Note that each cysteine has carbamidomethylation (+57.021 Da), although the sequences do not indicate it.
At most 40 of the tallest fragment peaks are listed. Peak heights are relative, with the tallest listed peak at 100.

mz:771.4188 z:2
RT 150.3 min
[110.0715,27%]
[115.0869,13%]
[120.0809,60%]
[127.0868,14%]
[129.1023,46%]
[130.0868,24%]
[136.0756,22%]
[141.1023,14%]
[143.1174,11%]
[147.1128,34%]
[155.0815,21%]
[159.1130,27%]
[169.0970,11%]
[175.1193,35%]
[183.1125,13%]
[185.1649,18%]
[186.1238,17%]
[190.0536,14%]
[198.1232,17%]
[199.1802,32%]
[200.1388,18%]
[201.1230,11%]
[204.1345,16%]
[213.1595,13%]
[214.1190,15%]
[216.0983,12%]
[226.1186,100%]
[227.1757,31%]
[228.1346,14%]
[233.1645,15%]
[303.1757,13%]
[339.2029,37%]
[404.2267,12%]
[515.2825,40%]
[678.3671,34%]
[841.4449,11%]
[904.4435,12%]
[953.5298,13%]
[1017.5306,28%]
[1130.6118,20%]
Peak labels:
mz,ion
147.1128,y1
515.2825,y5
904.4435,y8
1017.5306,y9
1130.6118,y10
678.3671,y12++
129.1023,y1-H2O
130.0868,y1-NH3
953.5298,y9-CH4SO
169.0970,b2-H2O
159.1130,a2
339.2029,internal PQI
Peptide call: SVPQILM[Oxidation]ELPAAEK (confidence 90%)
PTMs: oxidation on M7; Formula: C68H116N16O22S; Theoretical neutral mass: 1540.8171 Da; Precursor mass error: +3.9 ppm; From protein: Chromosome 19 open reading frame 12 (LOC115496888, A0A674H6F6); Protein positions: 87-100; Taxon: Taeniopygia guttata; Neutral mass: 1540.823 Da

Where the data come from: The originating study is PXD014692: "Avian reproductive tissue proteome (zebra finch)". The origin of the sample is Taeniopygia guttata. Conditions of this sample: run type: fraction series; extract: RIPA buffer protein extract, SDS-PAGE in-gel tryptic digest. Protease for the digest: trypsin. Instrument used: Q Exactive. Fragmentation used: HCD.